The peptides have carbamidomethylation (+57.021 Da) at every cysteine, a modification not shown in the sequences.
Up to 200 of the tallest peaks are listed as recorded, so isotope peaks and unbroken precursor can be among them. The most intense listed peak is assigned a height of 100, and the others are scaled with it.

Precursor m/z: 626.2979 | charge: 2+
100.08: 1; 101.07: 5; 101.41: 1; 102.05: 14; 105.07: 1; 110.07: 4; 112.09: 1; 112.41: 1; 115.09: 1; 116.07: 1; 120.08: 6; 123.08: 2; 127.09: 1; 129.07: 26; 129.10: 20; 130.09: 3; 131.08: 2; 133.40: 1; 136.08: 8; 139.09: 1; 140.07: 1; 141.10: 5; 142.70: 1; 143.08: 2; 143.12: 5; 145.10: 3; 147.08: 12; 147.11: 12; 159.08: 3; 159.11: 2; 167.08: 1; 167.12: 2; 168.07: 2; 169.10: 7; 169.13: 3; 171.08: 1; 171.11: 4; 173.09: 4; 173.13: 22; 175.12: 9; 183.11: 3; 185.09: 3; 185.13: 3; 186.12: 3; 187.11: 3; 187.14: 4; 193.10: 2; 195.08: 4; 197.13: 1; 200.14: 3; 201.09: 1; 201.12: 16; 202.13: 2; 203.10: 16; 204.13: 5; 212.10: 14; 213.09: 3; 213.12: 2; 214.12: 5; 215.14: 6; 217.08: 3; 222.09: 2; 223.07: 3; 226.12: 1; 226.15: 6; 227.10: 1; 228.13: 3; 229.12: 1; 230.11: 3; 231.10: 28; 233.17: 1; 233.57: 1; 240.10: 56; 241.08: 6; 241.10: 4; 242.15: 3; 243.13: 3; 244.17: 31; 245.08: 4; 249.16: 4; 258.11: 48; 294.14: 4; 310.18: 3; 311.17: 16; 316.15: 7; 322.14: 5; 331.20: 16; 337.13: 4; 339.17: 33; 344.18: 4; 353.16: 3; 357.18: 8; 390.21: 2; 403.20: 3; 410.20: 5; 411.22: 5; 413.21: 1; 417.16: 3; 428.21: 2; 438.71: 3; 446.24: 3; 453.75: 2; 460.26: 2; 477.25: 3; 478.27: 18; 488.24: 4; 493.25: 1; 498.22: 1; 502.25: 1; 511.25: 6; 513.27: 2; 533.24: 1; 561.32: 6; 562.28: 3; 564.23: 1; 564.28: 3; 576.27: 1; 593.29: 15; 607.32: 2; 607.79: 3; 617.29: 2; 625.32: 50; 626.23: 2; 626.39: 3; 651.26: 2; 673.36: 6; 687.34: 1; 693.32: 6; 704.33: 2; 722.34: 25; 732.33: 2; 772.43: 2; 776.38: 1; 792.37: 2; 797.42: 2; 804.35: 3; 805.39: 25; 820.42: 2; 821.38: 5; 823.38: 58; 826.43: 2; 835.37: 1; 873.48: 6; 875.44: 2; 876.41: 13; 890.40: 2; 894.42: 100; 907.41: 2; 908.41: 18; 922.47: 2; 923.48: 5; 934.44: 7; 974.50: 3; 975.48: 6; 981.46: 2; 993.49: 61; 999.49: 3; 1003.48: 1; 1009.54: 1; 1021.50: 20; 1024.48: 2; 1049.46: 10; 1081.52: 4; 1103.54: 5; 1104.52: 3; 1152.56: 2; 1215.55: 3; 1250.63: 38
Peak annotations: 147.11 (y1+ +K), 204.13 (y2+ +G), 390.21 (y3+ +W), 477.25 (y4+ +S), 564.28 (y5+ +S), 693.32 (y6+ +E), 821.38 (y7+ +Q), 908.41 (y8+ +S), 1021.50 (y9+ +L), 511.25 (y9++), 231.10 (b2+ +TE), 344.18 (b3+ +L), 129.10 (y1-H2O+), 130.09 (y1-NH3+), 186.12 (y2-H2O+), 187.11 (y2-NH3+), 804.35 (y7-NH3+), 890.40 (y8-H2O+), 1003.48 (y9-H2O+), 502.25 (y9-H2O++), 213.09 (b2-H2O+), 413.21 (b4-H2O+), 203.10 (a2+), 617.29 (precursor-H2O++), 101.07 (immonium Q), 102.05 (immonium E)
Peptide matches:
* TELSQESSWGK, probability 0.90
Modified residues: none; Monoisotopic mass: 1250.5779 Da; Share of listed intensity explained: 15%; Cleavages seen: 9 of 10; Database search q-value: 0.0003; Precursor neutral mass: 1250.581 Da; Order taken from the database: T1-E2
Probably co-isolated: EQVATEDFSPK [z=2] - 244.17 (y2+), 258.11 (b2+), 331.20 (y3+), 357.18 (b3+), 428.21 (b4+), 478.27 (y4+), 593.29 (y5+), 722.34 (y6+), 823.38 (y7+), 894.42 (y8+), 993.49 (y9+)

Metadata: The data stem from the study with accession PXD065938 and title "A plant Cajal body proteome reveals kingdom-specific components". This one is from Nicotiana benthamiana. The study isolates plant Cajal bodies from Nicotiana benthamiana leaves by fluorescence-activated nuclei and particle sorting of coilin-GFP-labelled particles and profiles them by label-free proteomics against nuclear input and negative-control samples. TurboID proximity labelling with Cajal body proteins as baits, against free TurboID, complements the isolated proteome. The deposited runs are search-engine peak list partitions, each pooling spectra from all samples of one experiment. Recorded for this sample: material: leaf nuclear fractions and isolated Cajal bodies; extract: fluorescence-activated sorted nuclei and particles, crosslink reversed; method: label-free, Orbitrap Exploris 480, top20 HCD; pooled peak list. Proteins were subjected to digestion with trypsin. Where isotope peaks gave a fragment's charge, it was converted to its singly charged m/z.